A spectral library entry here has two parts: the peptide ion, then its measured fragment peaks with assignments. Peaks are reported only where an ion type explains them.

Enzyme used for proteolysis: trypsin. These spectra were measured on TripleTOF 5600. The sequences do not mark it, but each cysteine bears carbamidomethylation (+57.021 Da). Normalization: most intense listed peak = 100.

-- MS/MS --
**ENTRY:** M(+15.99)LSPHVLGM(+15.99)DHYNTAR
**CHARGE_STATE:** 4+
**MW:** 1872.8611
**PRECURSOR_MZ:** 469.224
"m/z","rel. int.","label"
"110.072","100.0","Imm-H"
"136.076","9.7","Imm-Y"
"158.092","21.1","y1-NH3"
"175.118","38.6","y1"
"229.132","13.3","y2-NH3"
"233.128","23.7","a2"
"304.147","10.3","y5-NH3++"
"330.183","11.6","y3-NH3"
"347.200","12.1","y3"
"461.249","54.9","y4"
"606.308","8.5","y5-H2O"
"607.286","10.3","y5-NH3"
"624.313","54.3","y5"
"761.370","21.1","y6"
"876.406","15.2","y7"
"1193.545","14.5","y10"
"1292.596","11.6","y11"
Posterior probability: 99%

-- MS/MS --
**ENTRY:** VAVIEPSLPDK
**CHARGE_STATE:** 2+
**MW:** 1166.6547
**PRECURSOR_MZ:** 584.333
"m/z","rel. int.","label"
"129.101","7.0","y1-H2O"
"143.118","13.5","a2"
"147.114","9.1","y1"
"171.113","34.6","b2"
"185.165","13.7","int. VI-CO"
"213.086","5.6","int. PD"
"213.159","11.3","int. VI"
"243.136","7.1","int. IE"
"244.127","4.3","y2-H2O"
"262.140","15.7","y2"
"270.183","36.8","b3"
"280.166","7.4","int. PSL-H2O"
"284.196","3.9","int. AVI"
"298.178","3.4","int. PSL"
"341.183","6.9","y3-H2O"
"342.205","9.6","int. VIE"
"359.192","74.5","y3"
"383.262","9.5","b4"
"472.278","10.6","y4"
"499.282","6.0","y9++"
"512.307","5.3","b5"
"541.299","2.6","y5-H2O"
"559.310","6.0","y5"
"638.356","3.4","y6-H2O"
"656.361","100.0","y6"
"767.394","24.7","y7-H2O"
"785.402","58.5","y7"
"898.485","80.3","y8"
"997.560","38.0","y9"
"1068.591","12.7","y10"
Posterior probability: 99%